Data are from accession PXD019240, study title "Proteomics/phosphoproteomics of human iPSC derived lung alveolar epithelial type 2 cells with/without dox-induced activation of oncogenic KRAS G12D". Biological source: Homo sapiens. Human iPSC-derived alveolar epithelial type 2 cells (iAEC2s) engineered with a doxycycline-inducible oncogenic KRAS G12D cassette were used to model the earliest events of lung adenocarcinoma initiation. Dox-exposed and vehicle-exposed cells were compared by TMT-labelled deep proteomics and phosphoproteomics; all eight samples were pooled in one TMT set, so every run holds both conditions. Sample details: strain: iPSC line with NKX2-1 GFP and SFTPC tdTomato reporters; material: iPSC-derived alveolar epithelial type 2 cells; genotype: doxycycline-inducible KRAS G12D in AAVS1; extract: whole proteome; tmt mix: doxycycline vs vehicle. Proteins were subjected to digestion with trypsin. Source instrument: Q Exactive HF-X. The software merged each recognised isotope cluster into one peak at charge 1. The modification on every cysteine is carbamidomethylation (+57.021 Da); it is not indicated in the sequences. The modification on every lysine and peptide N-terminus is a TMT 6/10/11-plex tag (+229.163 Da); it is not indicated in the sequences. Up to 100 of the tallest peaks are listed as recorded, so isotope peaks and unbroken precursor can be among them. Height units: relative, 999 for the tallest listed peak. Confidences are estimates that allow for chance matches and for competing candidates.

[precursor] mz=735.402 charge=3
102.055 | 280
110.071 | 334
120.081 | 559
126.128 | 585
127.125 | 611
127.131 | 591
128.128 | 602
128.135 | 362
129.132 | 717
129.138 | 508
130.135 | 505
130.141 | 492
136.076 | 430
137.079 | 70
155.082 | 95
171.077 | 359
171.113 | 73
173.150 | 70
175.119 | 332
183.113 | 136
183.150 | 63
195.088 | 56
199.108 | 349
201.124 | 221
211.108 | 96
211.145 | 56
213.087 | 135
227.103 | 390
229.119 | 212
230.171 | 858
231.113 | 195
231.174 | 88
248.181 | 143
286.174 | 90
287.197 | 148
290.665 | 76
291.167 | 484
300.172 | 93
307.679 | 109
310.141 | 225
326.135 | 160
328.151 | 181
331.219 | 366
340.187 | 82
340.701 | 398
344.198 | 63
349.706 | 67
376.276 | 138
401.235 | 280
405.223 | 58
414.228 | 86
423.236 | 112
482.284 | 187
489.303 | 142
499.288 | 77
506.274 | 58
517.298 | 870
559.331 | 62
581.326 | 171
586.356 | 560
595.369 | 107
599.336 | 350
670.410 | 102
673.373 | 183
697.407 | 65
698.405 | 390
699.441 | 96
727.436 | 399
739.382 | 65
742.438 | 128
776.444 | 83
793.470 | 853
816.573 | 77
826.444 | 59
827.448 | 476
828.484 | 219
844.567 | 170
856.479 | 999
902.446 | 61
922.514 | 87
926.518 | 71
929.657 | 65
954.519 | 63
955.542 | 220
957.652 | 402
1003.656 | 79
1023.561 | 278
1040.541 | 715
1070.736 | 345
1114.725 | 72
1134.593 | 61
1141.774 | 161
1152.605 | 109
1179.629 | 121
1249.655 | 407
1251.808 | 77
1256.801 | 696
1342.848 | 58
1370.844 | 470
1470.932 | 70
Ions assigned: 175.119 y1 +R, 482.284 y4 +GHL, 595.369 y5 +L, 793.470 y7 +PT, 922.514 y8 +E, 1023.561 y9 +T, 1152.605 y10 +E, 1249.655 y11 +P, 739.382 y13^2 +EV, 331.219 b1 +T, 517.298 b2 +W, 727.436 b4 +PL, 856.479 b5 +E, 955.542 b6 +V, 776.444 y7-17, 1134.593 y10-18, 499.288 b2-18, 489.303 a2, 586.356 a3, 699.441 a4, 828.484 a5, 310.141 int PET-18, 328.151 int PET, 340.187 int PLE, 506.274 int PTLGH, 102.055 E immonium, 110.071 H immonium, 230.171 intact tag, 126.128 reporter, 127.125 reporter, 127.131 reporter, 128.128 reporter, 128.135 reporter, 129.132 reporter, 129.138 reporter, 130.135 reporter, 130.141 reporter, 231.174 intact tag isotope
Proposed peptide: TWPLEVPETEPTLGHLR, probability 99%
Molecular formula: C98[13C]4H159N24[15N]O29
Share of listed intensity explained: 53%
Bond coverage: 12 of 16
From protein: F-box only protein 7 (FBXO7, Q9Y3I1)
Residues: 11-27
Taxon: Homo sapiens
Residues the ladder does not order: P3-L4, P11-T12, G14-L16